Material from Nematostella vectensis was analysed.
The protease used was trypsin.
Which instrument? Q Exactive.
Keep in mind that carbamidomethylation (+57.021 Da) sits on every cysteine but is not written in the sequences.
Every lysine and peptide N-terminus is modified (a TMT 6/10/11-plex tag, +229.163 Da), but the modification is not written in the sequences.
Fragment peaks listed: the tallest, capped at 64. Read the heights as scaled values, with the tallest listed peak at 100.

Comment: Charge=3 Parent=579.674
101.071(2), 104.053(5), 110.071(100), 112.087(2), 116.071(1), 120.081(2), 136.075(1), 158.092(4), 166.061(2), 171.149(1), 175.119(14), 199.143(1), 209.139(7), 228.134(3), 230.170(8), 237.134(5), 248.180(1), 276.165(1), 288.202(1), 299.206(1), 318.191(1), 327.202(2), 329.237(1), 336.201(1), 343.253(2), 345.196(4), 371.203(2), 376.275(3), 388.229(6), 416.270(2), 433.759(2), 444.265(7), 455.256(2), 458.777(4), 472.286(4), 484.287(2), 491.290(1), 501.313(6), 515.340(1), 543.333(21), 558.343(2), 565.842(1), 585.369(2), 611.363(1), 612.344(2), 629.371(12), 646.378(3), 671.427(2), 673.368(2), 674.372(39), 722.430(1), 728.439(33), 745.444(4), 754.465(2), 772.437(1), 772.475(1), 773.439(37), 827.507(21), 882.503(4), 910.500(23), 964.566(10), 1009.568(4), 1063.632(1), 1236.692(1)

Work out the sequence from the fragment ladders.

A precursor at m/z 579.674 with charge 3+ means a neutral mass of 1736.000 Da.

The y ions, taken from the C-terminus, build up from water plus a proton (19.018):
y1 175.119: +156.101 = R
y 388.229: +213.110 = a mass that would fit G + R, or N + V
y 501.313: +113.084 = L/I
y 629.371: +128.058 = Q
y 728.439: +99.068 = V
y 827.507: +99.068 = V
y 964.566: +137.059 = H
y 1063.632: +99.066 = V
Intact peptide (MH+) less the final y ion: 673.38 = a gap, left open

b ladder from the N-terminus, baseline proton = 1.007:
b1 345.196: +344.189 = D with the terminal +229.16
b2 444.265: +99.069 = V
b3 543.333: +99.068 = V
b4 674.372: +131.039 = M
b5 773.439: +99.067 = V
b6 910.500: +137.061 = H
b7 1009.568: +99.068 = V
b9 1236.692: +227.124 = a mass that would fit A + R, or L/I + N, or Q + V

Together the steps give DVVMVHVVQL[213.110]R, with each open stretch written as its mass. L is written for L/I.

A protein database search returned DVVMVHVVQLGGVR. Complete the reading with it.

GGV weighs 213.111, for the gap of 213.110.
The whole peptide comes to 1735.997 Da, against 1736.000 measured.

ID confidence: very strong
Peak annotations: imm(Q) (101.071); imm(M) (104.053); imm(H) (110.071); imm(R-NH3) (112.087); y1-NH3 (158.092); VV-CO internal (171.149); y1 (175.119); VV internal (199.143); VH-CO internal (209.139); VQ internal (228.134); whole tag (230.170); VH internal (237.134); VVQ internal (327.202); VHV internal (336.201); b1 (345.196); y4-NH3 (371.203); y4 (388.229); a2 (416.270); b2 (444.265); y5-NH3 (484.287); y5 (501.313); a3 (515.340); b3 (543.333); y6-NH3 (612.344); y6 (629.371); a4 (646.378); b4 (674.372); y7 (728.439); a5 (745.444); b5 (773.439); y8 (827.507); a6 (882.503); b6 (910.500); y9 (964.566); b7 (1009.568); y10 (1063.632); b9 (1236.692)